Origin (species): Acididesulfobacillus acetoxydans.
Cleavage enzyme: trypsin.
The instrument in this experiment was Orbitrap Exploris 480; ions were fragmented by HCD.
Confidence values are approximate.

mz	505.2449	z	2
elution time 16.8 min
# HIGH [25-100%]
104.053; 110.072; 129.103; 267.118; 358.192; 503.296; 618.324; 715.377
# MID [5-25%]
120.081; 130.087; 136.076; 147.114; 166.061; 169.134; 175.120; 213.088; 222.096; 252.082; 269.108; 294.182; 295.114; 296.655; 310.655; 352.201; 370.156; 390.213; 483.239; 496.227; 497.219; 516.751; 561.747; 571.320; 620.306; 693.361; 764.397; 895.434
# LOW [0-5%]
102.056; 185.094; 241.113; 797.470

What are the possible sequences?
#1 MYPDLSQR (high, 99%)

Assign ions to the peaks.
| m/z | ion |
|---|---|
| 104.053 | immonium M |
| 136.076 | immonium Y |
| 175.120 | y1 |
| 185.094 | int PD-CO |
| 213.088 | int PD |
| 267.118 | a2 |
| 295.114 | b2 |
| 358.192 | y6^2+ |
| 390.213 | y3 |
| 503.296 | y4 |
| 618.324 | y5 |
| 715.377 | y6 |
Likely co-fragmented peptide: MHTIHMAGNEVFK/3 at m/z 505.58, with y1 147.114, b2 269.108, y2 294.182, b3 370.156, b4 483.239, y6 693.361, y7 764.397, y8 895.434